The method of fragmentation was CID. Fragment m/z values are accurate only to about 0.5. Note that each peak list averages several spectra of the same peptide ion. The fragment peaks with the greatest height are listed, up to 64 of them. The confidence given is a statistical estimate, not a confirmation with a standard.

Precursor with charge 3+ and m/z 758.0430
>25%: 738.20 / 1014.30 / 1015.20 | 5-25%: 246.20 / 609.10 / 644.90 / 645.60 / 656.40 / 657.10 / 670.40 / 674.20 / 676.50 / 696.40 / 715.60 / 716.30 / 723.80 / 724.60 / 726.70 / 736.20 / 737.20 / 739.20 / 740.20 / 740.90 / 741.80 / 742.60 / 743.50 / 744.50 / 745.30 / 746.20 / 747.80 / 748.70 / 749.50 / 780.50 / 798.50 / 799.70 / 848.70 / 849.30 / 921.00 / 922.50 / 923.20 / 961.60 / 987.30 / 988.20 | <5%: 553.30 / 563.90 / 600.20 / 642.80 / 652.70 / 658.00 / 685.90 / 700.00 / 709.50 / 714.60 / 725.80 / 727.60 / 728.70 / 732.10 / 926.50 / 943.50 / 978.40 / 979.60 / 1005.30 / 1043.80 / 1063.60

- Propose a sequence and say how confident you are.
  GEIEFHNVTFHYPSRPDVK [0.99]

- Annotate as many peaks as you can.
    1014.30 b17++
  738.20 b12++
  798.50 y7
  723.80 y12++
  849.30 y14++
  922.50 y15++
  987.30 y16++
  780.50 y13++ or y7-H2O
  656.40 b11++
  961.60 y8
  246.20 y2
  943.50 y8-H2O
  1063.60 b18++
  926.50 b8